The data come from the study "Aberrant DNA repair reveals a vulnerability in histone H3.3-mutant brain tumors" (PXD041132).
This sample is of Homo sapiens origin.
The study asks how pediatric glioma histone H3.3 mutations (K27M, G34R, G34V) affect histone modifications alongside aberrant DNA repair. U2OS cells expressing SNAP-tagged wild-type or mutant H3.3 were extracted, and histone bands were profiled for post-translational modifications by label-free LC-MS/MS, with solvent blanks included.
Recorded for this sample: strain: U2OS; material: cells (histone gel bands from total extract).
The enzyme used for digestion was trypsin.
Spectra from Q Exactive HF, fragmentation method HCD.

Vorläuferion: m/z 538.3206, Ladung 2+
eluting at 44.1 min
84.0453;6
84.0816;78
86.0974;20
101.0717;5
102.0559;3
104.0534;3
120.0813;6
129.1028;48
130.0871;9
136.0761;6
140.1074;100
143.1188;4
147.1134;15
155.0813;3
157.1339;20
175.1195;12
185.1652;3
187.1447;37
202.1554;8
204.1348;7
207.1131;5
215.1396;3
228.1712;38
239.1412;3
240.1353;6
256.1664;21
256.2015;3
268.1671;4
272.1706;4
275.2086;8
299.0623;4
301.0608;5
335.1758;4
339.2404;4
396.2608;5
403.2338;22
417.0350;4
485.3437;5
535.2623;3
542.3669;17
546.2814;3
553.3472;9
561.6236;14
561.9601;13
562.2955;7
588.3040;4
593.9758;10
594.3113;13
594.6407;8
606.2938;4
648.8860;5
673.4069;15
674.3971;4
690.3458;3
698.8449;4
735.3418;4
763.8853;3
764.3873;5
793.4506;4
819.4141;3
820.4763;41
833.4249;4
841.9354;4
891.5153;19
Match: K[+56.0262]AFMGPLKK, probability 90%
PTMs: propionylation on K1; Formula: C51H86N12O11S; Bonds covered: 7 of 8; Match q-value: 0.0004; Protein: Large ribosomal subunit protein uL3 (RPL3, P39023); Position in protein: 386-394; Protein's organism: Homo sapiens; Neutral mass: 1074.627 Da; Order not shown by the fragments: P6-L7
Fragment annotation: 147.1134 is y1 +K; 275.2086 is y2 +K; 485.3437 is y4 +PL; 542.3669 is y5 +G; 673.4069 is y6 +M; 820.4763 is y7 +F; 891.5153 is y8 +A; 256.1664 is b2 +K[+56.0262]A; 403.2338 is b3 +F; 129.1028 is y1-H2O; 130.0871 is y1-NH3; 239.1412 is b2-NH3; 157.1339 is a1; 228.1712 is a2; 268.1671 is int(GPL); 339.2404 is int(PLK); 396.2608 is int(GPLK); 84.0816 is imm K-NH3; 86.0974 is imm L/I; 104.0534 is imm M; 120.0813 is imm F